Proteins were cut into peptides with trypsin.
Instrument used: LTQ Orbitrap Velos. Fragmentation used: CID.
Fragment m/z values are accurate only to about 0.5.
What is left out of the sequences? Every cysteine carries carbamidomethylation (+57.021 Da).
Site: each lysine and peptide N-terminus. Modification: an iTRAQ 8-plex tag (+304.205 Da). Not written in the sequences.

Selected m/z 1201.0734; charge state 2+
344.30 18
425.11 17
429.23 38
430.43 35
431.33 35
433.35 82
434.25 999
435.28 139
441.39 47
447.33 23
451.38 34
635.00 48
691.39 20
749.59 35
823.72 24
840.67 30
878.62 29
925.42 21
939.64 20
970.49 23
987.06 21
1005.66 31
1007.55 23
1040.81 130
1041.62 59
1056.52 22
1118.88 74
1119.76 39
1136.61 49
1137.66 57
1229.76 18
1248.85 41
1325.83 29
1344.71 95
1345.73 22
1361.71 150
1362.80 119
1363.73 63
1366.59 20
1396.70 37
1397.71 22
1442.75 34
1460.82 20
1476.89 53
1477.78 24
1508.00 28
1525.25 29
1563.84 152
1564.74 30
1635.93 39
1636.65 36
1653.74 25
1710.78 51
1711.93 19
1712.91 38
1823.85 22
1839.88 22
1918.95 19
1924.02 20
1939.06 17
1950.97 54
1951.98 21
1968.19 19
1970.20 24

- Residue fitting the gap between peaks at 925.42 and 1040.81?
  The match is aspartate (D): gap 115.39, residue mass 115.03.

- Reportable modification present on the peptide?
  Negative.

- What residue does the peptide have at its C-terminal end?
  Arginine, i.e. R.

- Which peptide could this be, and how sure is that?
  EQEFSDNELQELSTQGSR
Conf.: 99%
Other contenders: none

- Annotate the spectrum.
  447.33 y4+; 1005.66 y9+; 1361.71 y12+; 1476.89 y13+; 1563.84 y14+; 1710.78 y15+; 1839.88 y16+; 434.25 b1+; 691.39 b3+; 925.42 b5+; 1040.81 b6+; 1396.70 b9+; 1653.74 b11+; 429.23 y4-H2O+; 1229.76 y11-H2O+; 1344.71 y12-NH3+; 1950.97 y17-NH3+; 1136.61 b7-H2O+; 1137.66 b7-NH3+; 1635.93 b11-H2O+; 1636.65 b11-NH3+; 435.28 b1+ 13C; 1041.62 b6+ 13C; 1345.73 y12-NH3+ 13C; 1362.80 y12+ 13C; 1397.71 b9+ 13C; 1477.78 y13+ 13C; 1564.74 y14+ 13C; 1711.93 y15+ 13C; 1951.98 y17-NH3+ 13C

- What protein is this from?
  Clusterin (Clu, P05371, Rattus norvegicus), residues 22 to 39.

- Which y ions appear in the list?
  y4, y9, y12, y13, y14, y15 and y16.

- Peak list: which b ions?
  b1, b3, b5, b6, b9 and b11.